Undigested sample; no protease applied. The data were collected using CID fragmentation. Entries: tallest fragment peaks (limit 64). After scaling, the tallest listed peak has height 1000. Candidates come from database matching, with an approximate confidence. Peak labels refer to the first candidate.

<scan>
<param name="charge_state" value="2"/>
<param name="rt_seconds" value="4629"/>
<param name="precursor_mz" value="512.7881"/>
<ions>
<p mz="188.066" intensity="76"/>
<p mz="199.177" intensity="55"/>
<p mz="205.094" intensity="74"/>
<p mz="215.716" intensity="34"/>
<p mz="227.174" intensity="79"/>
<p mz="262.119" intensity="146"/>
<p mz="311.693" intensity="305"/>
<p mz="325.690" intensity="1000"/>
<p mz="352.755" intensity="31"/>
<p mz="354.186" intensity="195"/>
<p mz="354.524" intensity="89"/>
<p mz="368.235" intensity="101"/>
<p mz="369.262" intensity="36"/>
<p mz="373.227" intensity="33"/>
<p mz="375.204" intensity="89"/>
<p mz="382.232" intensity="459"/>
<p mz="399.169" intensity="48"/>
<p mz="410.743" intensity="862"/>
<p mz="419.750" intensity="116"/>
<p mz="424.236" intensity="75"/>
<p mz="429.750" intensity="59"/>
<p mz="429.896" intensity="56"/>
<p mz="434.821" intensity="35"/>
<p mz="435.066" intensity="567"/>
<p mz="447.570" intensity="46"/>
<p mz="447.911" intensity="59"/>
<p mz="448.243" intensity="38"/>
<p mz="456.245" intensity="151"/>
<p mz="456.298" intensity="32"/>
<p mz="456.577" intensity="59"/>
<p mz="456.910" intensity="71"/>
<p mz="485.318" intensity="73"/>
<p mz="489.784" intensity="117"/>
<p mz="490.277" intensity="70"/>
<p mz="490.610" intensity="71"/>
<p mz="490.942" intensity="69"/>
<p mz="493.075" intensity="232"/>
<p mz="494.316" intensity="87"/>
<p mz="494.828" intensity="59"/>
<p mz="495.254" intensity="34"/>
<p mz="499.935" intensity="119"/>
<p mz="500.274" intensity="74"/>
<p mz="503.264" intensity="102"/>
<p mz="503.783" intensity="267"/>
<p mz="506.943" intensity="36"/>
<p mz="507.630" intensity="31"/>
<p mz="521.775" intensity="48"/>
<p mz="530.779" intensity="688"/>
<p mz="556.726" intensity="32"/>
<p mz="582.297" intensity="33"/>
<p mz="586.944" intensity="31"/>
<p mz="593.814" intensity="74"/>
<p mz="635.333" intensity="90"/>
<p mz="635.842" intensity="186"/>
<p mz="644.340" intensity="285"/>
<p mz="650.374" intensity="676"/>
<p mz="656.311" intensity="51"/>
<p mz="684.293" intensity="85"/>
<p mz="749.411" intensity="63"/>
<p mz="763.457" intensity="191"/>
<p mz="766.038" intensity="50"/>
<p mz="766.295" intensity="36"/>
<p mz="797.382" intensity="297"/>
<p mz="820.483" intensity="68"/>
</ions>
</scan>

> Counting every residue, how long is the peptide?
Length: 9 residues.

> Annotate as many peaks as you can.
y1+ +W 205.094, y2+ +G 262.119, y3+ +L 375.204, y6+ +SGH 656.311, b3+ +RVI 369.262, b4+ +S 456.298, b6+ +GH 650.374, b6++ 325.690, b7+ +L 763.457, b7++ 382.232, b8+ +G 820.483, b8++ 410.743, b7-H2O++ 373.227, precursor-H2O++ 503.783

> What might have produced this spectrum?
#1 RVISGHLGW, 99%

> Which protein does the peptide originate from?
Pleiotropic regulator 1 (PLRG1, O43660), residues 198 to 206.

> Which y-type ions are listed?
y1, y2, y3 and y6.

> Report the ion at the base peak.
You are looking at b6++ at m/z 325.690, which corresponds to the first 6 residues (RVISGH), charge 2+.

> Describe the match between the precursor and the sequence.
The theoretical value, m/z 512.7880, yields a relative error of +0.2 ppm.